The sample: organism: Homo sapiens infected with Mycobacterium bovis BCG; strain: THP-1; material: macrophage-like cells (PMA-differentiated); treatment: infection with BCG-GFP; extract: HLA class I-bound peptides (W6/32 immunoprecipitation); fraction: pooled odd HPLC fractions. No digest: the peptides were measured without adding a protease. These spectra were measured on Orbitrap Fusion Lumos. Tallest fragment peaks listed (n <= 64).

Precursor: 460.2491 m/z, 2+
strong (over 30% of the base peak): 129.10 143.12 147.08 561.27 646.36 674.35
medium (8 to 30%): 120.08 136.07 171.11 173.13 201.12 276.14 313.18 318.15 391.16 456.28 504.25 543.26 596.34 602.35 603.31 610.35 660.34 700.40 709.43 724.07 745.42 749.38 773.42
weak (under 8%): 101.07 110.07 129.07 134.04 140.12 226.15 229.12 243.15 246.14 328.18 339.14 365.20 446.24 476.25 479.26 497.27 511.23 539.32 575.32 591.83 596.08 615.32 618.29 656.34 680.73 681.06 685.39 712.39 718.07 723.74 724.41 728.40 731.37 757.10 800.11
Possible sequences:
* GLM(+15.99)KDIVGA (99%)
Monoisotopic mass: 918.4845 Da | Intensity explained: 68% | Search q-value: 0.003 | Precursor neutral mass: 918.484 Da
Fragment matches: {"b6": 674.35, "y2": 147.08, "a6": 646.36, "a2": 143.12, "b5": 561.27, "a7": 745.42, "b7": 773.42, "b6-CH4SO": 610.35, "y7": 749.38, "int LM(+15.99)KD": 504.25, "b3": 318.15, "b7-CH4SO": 709.43, "b2": 171.11, "int M(+15.99)K": 276.14, "int DI-CO": 201.12, "int M(+15.99)KD": 391.16, "y6": 602.35, "b5-H2O": 543.26, "int KDIV": 456.28, "y7-H2O": 731.37, "b5-CH4SO": 497.27, "y3": 246.14, "y7-CH4SO": 685.39, "b4": 446.24, "y2-H2O": 129.07, "b6-H2O": 656.34, "int DI": 229.12, "int DIV": 328.18}